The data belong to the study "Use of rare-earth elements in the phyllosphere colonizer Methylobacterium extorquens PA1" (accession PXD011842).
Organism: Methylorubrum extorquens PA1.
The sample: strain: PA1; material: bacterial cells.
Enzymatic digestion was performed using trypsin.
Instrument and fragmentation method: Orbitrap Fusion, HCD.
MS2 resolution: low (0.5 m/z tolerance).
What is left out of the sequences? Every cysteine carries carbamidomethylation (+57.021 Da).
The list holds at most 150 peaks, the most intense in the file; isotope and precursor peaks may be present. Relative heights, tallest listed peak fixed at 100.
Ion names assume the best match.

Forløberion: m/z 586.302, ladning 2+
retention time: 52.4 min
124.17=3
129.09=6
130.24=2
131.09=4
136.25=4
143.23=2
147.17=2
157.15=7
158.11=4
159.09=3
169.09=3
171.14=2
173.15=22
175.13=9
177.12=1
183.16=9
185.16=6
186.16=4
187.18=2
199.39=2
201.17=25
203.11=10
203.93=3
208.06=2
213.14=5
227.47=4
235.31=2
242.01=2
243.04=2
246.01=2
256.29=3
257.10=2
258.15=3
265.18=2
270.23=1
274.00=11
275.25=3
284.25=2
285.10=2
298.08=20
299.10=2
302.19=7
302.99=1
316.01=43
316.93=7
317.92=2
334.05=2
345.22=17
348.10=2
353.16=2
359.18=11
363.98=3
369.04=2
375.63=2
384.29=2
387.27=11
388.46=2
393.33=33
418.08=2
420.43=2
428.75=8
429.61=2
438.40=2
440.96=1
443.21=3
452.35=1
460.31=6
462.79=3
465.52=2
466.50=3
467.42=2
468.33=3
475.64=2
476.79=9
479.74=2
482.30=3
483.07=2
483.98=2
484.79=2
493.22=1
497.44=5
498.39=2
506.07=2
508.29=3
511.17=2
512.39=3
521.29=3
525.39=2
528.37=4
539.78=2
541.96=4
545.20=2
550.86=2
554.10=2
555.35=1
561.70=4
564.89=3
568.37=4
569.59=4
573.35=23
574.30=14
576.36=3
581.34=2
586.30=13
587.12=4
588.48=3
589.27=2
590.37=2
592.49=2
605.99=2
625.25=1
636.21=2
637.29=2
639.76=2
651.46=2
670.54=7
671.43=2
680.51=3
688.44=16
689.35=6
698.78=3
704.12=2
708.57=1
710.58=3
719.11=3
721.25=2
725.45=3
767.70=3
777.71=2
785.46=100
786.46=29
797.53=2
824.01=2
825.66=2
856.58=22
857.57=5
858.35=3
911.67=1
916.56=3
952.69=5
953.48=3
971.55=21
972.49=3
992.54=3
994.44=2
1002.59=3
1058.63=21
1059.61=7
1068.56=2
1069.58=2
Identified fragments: y1 (175.13), y3 (345.22), y4 (460.31), y5 (573.35), y6 (688.44), y7 (785.46), y7^2 (393.33), y8 (856.58), y9 (971.55), y10 (1058.63), b2 (201.17), b3 (316.01), b4 (387.27), y1-18 (157.15), b2-18 (183.16), b3-18 (298.08), b6-18 (581.34), a2 (173.15), a4 (359.18), b4+i (388.46), y6+i (689.35), y7+i (786.46), y8+i (857.57), y9+i (972.49), y10+i (1059.61)
Candidate peptides:
1. ISDAPDLDLGR	99%
Modifications: none | Molecular formula: C49H82N14O19 | Theoretical neutral mass: 1170.5881 Da | Share of listed intensity explained: 55% | Cleavages seen: 9 of 10 | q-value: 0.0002